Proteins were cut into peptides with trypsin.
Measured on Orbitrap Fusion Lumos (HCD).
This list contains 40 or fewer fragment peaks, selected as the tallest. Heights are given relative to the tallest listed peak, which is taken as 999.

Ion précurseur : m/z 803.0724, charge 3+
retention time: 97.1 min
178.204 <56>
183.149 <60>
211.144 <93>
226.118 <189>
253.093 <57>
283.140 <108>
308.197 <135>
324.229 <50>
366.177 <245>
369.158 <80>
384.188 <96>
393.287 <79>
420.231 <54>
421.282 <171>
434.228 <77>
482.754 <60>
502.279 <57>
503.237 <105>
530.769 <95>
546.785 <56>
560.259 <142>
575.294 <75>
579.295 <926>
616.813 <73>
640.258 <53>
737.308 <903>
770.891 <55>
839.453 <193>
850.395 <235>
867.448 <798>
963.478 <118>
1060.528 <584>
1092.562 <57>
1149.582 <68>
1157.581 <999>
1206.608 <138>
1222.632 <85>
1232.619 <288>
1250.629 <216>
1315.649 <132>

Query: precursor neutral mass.
2406.195 Da [(m/z − 1.00728) × 3].

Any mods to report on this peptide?
Yes, as follows: carbamidomethylation on C20.

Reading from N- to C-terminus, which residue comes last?
The residue is arginine (R).

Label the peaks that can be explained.
* 640.258 = y(5)
* 737.308 = y(6) +P
* 369.158 = y(6)(2+)
* 850.395 = y(7) +L
* 963.478 = y(8) +L
* 1060.528 = y(9) +P
* 530.769 = y(9)(2+)
* 1157.581 = y(10) +P
* 579.295 = y(10)(2+)
* 1315.649 = y(12) +GT
* 770.891 = y(14)(2+) +PQ
* 253.093 = b(2) +DH
* 366.177 = b(3) +L
* 503.237 = b(4) +H
* 560.259 = b(5) +G
* 867.448 = b(8) +PPL
* 434.228 = b(8)(2+)
* 482.754 = b(9)(2+) +P
* 1092.562 = b(10) +Q
* 546.785 = b(10)(2+)
* 1149.582 = b(11) +G
* 575.294 = b(11)(2+)
* 1250.629 = b(12) +T
* 1232.619 = b(12)-H2O
* 616.813 = b(12)-H2O(2+)
* 839.453 = a(8)
* 1222.632 = a(12)
* 183.149 = int(PL-CO)
* 211.144 = int(PL)
* 226.118 = int(PQ)
* 283.140 = int(PQG)
* 308.197 = int(PPL)
* 324.229 = int(PLL)
* 384.188 = int(PQGT)
* 421.282 = int(PPLL)

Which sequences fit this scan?
DHLHGPPLPQGTPPLLPMSC[+57.0215]SR
Assignment confidence: secure, 99%

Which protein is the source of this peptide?
Histidine-rich glycoprotein (HRG, F6ZZL9), residues 306 to 327; the same sequence is also encoded elsewhere (other genes: 1).